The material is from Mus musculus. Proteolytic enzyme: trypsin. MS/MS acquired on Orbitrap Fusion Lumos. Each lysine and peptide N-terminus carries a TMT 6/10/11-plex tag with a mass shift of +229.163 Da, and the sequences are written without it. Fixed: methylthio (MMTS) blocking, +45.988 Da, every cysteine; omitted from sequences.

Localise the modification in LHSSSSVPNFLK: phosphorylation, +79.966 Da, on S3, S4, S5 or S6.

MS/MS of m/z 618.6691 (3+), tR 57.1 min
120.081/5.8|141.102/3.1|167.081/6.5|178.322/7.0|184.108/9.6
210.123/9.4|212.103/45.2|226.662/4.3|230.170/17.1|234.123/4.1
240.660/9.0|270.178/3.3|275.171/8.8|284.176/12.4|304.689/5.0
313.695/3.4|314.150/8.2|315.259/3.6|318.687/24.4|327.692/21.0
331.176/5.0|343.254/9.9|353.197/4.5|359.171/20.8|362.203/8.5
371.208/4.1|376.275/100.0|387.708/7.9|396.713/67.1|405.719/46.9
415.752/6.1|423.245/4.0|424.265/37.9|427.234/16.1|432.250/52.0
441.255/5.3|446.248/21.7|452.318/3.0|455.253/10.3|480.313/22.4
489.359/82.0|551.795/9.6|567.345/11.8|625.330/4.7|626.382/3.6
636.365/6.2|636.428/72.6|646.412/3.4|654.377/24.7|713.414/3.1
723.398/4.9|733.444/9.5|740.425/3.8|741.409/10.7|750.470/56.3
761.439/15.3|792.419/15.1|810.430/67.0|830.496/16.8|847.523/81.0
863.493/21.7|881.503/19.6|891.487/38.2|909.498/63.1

Answer: S6 (LHSSSS(+79.97)VPNFLK). b5++ at 371.208 and b5 at 741.409: consistent with S6, not with S5. The assignment to S6 agrees with b4++ at 327.692, b4 at 654.377 and b5 at 741.409, while the assignment to S4 does not. S6 accounts for b3++ at 284.176, b4++ at 327.692 and b4 at 654.377, which S3 cannot do.

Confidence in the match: 95%
Not ruled out: LHSSS(+79.97)SVPNFLK (prob. 5%)
Identified fragments (first sequence):
| m/z | ion |
|---|---|
| 120.081 | imm(F) |
| 184.108 | internal PN-CO |
| 212.103 | internal PN |
| 230.170 | cleaved tag |
| 240.660 | b2++ |
| 275.171 | b3-H2O++ |
| 284.176 | b3++ |
| 315.259 | a1 |
| 318.687 | b4-H2O++ |
| 327.692 | b4++ |
| 343.254 | b1 |
| 359.171 | internal PNF |
| 362.203 | b5-H2O++ |
| 371.208 | b5++ |
| 376.275 | y1 |
| 405.719 | b6-H3PO4++ |
| 415.752 | y5-NH3++ |
| 424.265 | y5++ |
| 452.318 | a2 |
| 455.253 | b7-H3PO4++ |
| 480.313 | b2 |
| 489.359 | y2 |
| 567.345 | b3 |
| 626.382 | a4 |
| 636.365 | b4-H2O |
| 636.428 | y3 |
| 654.377 | b4 |
| 713.414 | a5 |
| 723.398 | b5-H2O |
| 733.444 | y4-NH3 |
| 741.409 | b5 |
| 750.470 | y4 |
| 810.430 | b6-H3PO4 |
| 830.496 | y5-NH3 |
| 847.523 | y5 |
| 909.498 | b7-H3PO4 |